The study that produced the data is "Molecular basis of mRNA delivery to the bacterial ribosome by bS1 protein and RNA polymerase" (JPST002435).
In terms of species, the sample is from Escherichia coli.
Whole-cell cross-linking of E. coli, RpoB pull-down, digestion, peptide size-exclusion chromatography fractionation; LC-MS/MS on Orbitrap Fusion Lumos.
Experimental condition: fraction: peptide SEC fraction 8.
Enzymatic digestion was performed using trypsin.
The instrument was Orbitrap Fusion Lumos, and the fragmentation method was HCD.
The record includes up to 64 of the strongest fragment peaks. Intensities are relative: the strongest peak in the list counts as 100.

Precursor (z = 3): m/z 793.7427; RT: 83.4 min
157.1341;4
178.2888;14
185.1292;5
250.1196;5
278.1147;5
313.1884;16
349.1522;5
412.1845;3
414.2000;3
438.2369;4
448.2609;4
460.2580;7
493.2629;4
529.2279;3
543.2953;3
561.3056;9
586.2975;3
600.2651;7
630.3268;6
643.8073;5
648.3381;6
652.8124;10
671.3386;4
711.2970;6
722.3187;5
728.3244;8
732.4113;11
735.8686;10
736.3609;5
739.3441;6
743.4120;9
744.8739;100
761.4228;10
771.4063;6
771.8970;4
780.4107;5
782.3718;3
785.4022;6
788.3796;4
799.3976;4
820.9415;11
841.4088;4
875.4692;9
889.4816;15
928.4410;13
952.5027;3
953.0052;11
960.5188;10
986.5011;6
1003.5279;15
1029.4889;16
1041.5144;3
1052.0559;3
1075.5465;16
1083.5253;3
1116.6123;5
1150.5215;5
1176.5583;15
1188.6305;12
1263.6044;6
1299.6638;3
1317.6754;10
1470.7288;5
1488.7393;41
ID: NYAGYGLPQADLIQE[Methyl]GNIGLMK
Confidence: toss-up
Measured neutral mass: 2378.206 Da
Fragment assignments:
a2: 250.1196
b2: 278.1147
b3: 349.1522
y8(2+): 438.2369
y4: 448.2609
y9-H2O(2+): 493.2629
b7-NH3: 722.3187
y7: 732.4113
b7: 739.3441
y15(2+): 820.9415
y8: 875.4692
y9-NH3: 986.5011
y9: 1003.5279
y10: 1116.6123
b11: 1150.5215
b12: 1263.6044